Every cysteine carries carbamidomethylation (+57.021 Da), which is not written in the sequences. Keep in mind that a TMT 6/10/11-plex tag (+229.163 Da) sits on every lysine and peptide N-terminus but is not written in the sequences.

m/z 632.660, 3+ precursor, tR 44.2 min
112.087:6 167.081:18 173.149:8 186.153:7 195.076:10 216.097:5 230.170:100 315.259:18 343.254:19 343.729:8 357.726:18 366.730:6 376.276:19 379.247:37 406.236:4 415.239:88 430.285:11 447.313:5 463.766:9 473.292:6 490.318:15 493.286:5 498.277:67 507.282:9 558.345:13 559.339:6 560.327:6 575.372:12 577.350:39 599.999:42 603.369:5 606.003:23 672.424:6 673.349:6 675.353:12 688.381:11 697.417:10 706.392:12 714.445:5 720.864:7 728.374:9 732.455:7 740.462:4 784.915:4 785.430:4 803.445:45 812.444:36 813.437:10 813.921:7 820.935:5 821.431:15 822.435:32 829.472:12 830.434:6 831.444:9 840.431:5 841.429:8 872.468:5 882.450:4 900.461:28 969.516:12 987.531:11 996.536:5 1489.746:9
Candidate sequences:
#1 ISQRDPS[+79.9663]PESNK (firm, 99%)
Share of listed intensity explained: 65% | Bond coverage: 11 of 11 | Protein match: Polyhomeotic-like protein 3 (PHC3, Q8NDX5) | Neutral mass: 1894.958 Da | Order taken from the database: none
Annotation:
112.087 6 R-NH3 immonium
167.081 18 none
173.149 8 none
186.153 7 none
195.076 10 none
216.097 5 internal SQ
230.170 100 intact tag
315.259 18 a1
343.254 19 b1
343.729 8 none
357.726 18 b4++
366.730 6 none
376.276 19 y1
379.247 37 none
406.236 4 b5-H2O++
415.239 88 b5++
430.285 11 b2
447.313 5 none
463.766 9 b6++
473.292 6 y2-NH3
490.318 15 y2
493.286 5 none
498.277 67 b7-H3PO4++
507.282 9 none
558.345 13 b3
559.339 6 y3-H2O
560.327 6 y3-NH3
575.372 12 none
577.350 39 y3
599.999 42 prec-H3PO4+++
603.369 5 none
606.003 23 none
672.424 6 none
673.349 6 none
675.353 12 none
688.381 11 y4-H2O
697.417 10 b4-NH3
706.392 12 y4
714.445 5 b4
720.864 7 none
728.374 9 y11-H3PO4++
732.455 7 none
740.462 4 none
784.915 4 none
785.430 4 y5-H2O
803.445 45 y5
812.444 36 b5-NH3
813.437 10 none
813.921 7 none
820.935 5 none
821.431 15 none
822.435 32 none
829.472 12 b5
830.434 6 none
831.444 9 none
840.431 5 none
841.429 8 none
872.468 5 y6-H3PO4
882.450 4 none
900.461 28 none
969.516 12 y7-H3PO4
987.531 11 none
996.536 5 none
1489.746 9 none

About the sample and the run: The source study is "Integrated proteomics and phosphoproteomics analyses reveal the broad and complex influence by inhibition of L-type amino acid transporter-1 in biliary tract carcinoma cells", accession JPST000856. Sample from Homo sapiens. Recorded for this sample: strain: HuCCT1; material: biliary tract cancer cells; extract: IMAC phosphopeptide enrichment. The protein sample was treated with trypsin for digestion. MS used: Q Exactive.